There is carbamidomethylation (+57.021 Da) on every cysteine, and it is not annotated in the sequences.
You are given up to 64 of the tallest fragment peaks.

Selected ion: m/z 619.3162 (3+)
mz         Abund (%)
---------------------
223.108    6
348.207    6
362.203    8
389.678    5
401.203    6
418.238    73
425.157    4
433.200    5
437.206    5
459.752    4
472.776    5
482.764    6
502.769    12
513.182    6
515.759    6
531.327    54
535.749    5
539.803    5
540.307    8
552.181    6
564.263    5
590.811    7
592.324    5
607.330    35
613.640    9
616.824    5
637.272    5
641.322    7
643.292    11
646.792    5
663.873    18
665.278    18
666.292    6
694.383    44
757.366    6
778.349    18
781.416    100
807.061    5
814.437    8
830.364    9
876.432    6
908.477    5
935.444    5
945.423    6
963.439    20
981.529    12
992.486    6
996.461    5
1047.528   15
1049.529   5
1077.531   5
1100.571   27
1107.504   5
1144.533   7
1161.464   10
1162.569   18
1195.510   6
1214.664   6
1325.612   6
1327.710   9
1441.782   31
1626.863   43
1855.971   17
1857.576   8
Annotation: no assignments
Leading candidate: none found
Measured neutral mass: 1854.927 Da

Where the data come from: The biological material was derived from Flavobacterium johnsoniae. Digested with trypsin. Source instrument: timsTOF Pro.